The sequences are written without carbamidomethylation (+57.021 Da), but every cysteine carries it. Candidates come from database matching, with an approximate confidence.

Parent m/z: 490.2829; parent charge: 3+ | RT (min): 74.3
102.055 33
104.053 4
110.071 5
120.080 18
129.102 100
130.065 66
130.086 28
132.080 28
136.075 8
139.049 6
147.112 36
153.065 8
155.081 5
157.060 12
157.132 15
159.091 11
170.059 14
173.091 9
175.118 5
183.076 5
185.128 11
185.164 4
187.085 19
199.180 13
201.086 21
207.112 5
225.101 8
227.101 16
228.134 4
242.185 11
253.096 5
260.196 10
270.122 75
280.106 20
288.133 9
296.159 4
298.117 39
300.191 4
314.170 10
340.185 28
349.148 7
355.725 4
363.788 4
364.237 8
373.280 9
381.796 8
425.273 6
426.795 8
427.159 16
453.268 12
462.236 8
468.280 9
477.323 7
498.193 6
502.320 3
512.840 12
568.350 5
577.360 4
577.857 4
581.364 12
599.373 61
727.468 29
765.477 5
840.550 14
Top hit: EWEALIKPELLK
Probability correct: 0.99
Mods: none
Theoretical neutral mass: 1467.8337 Da
Precursor error: -4.7 ppm
Bonds covered: 10 of 11
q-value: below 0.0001
Residues whose order the peaks leave open: E1-W2
Marked peaks:
ion	m/z
a1	102.055
y1-H2O	129.102
y1-NH3	130.086
y1	147.112
imm. W	159.091
y2-H2O	242.185
y2	260.196
a2	288.133
int(EAL-H2O)	296.159
b2-H2O	298.117
y5(2+)	300.191
int(EAL)	314.170
int(PEL)	340.185
y6-NH3(2+)	355.725
y6(2+)	364.237
y3	373.280
b3-H2O	427.159
int(PELL)	453.268
int(IKPE)	468.280
y8(2+)	477.323
b4-H2O	498.193
y4	502.320
y9(2+)	512.840
y10-H2O(2+)	568.350
y10(2+)	577.360
y10(2+) 13C	577.857
y5-H2O	581.364
y5	599.373
y6	727.468
y7	840.550

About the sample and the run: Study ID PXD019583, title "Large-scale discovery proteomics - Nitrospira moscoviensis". The origin of the sample is Nitrospira moscoviensis. Conditions of this sample: run type: fraction series; strain: M-1; genome: NZ_CP011801.1; material: cells; medium: NOB mineral salts medium with nitrite; setting: membrane bioreactor, steady state; extract: soluble protein fraction, high pH reversed-phase fractionated; fraction: high pH fraction 6. The proteins underwent trypsin digestion. The instrument used was Q Exactive.